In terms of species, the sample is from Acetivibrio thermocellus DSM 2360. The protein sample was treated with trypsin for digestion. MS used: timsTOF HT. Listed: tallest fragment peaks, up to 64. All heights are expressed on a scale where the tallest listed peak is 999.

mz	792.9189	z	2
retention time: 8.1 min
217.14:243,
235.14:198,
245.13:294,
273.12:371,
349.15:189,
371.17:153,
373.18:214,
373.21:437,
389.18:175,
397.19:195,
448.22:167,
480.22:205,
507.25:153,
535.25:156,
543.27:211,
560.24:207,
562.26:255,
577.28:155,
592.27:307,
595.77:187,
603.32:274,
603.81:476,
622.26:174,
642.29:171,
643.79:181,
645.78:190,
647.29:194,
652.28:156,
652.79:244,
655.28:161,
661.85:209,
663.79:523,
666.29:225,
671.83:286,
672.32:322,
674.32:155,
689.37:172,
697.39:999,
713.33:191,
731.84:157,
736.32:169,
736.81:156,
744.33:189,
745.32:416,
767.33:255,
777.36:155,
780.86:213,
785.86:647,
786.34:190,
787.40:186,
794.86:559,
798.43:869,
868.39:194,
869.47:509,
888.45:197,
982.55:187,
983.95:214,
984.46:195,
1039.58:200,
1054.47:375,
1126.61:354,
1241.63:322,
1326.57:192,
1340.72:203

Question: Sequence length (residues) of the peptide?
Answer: 15 residues long.

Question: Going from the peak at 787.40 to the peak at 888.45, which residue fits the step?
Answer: A residue mass of 101.05, that of threonine (T), matches the observed gap of 101.05.

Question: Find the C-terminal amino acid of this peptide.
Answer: It is lysine (K).

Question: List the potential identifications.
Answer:
* LMVDSGLATPLNPEK, almost certain, 99%

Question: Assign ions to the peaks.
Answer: y3 (373.21) | y6 (697.39) | y7 (798.43) | y8 (869.47) | y9 (982.55) | y10 (1039.58) | y11 (1126.61) | y12 (1241.63) | y13 (1340.72) | b2 (245.13) | b8 (787.40) | b9 (888.45) | y13-H2O++ (661.85) | a2 (217.14)

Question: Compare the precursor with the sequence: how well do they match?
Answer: That is an error of +0.2 ppm, since the calculated m/z is 792.9187.

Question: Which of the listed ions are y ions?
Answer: y3, y6, y7, y8, y9, y10, y11, y12 and y13.

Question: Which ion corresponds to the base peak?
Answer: The signal at m/z 697.39 is annotated y6: the last 6 residues (PLNPEK), charge 1+.

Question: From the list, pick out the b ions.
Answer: b2, b8 and b9.